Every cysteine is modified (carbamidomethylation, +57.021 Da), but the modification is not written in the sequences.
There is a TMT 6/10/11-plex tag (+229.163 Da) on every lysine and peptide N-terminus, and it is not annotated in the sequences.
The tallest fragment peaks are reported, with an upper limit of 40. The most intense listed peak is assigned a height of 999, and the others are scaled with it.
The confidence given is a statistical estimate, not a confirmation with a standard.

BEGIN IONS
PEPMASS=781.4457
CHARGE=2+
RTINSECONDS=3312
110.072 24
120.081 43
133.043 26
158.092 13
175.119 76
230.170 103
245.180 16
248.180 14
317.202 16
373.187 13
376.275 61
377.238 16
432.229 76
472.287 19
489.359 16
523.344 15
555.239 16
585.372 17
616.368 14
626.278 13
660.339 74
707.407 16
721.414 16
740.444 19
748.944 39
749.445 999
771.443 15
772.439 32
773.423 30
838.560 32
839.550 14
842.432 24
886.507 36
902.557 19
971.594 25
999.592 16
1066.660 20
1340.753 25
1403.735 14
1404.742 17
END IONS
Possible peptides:
1. SDIDLIIM[Oxidation]GLAR, probability 0.99
Modified residues: oxidation on M8; Molecular formula: C65[13C]4H121N16[15N]O21S; Monoisotopic mass: 1560.8748 Da; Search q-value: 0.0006; Residues whose order the peaks leave open: I3-D4, M8-A11
Peak assignments:
749.445 → prec-CH4SO++
230.170 → tag ion
175.119 → y1
432.229 → b2
660.339 → b4
886.507 → b6
772.439 → prec-H2O++
773.423 → b5
971.594 → a7
1066.660 → y10-CH4SO
999.592 → b7
317.202 → b1
158.092 → y1-NH3

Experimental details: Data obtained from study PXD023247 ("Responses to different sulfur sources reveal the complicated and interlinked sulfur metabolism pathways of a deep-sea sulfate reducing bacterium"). Taxon: Oceanidesulfovibrio marinus. The sample: run type: fraction series; strain: CS1; material: cells. Digestion enzyme: trypsin. MS/MS on Q Exactive Plus, fragmentation by HCD.